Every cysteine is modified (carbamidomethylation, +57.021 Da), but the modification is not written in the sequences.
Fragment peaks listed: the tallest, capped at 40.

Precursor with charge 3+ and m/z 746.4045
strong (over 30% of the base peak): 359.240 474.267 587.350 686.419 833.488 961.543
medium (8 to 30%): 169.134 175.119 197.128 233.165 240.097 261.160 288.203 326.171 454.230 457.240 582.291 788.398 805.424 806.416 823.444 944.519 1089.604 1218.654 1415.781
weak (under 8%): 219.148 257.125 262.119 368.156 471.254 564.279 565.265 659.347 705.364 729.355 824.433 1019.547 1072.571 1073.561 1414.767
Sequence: LFFNSLTPVEQQFVIN[Deamidated]AIR (firm, 99%)
PTMs: deamidation on N16; Calculated mass: 2236.1892 Da; Error: +1.1 ppm; Intensity explained: 88%; Bonds covered: 12 of 18; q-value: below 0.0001; Protein's organism: Sordaria macrospora
Annotation: 175.119 is y1; 288.203 is y2; 359.240 is y3; 474.267 is y4; 587.350 is y5; 686.419 is y6; 833.488 is y7; 961.543 is y8; 1089.604 is y9; 1218.654 is y10; 1414.767 is y12; 261.160 is b2; 1019.547 is b9; 457.240 is y4-NH3; 944.519 is y8-NH3; 1072.571 is y9-NH3; 705.364 is b6-NH3; 805.424 is b7-H2O; 806.416 is b7-NH3; 233.165 is a2; 169.134 is int. PV-CO; 197.128 is int. PV; 257.125 is int. QQ; 262.119 is int. FN; 326.171 is int. PVE; 454.230 is int. PVEQ; 582.291 is int. PVEQQ; 729.355 is int. PVEQQF

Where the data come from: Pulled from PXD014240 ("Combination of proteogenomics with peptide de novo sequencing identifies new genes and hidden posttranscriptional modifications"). Organism of origin: Sordaria macrospora. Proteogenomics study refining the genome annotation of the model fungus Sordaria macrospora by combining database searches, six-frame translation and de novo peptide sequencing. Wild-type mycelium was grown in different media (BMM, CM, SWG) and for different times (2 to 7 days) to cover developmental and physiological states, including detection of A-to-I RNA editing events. Sample details: strain: R19027 (wild type); genotype: wild type; genome: PRJNA391581; material: mycelium; time: 7 days; medium: BMM liquid medium; method: trypsin digestion, pH 8. Peptides were generated by digestion with trypsin.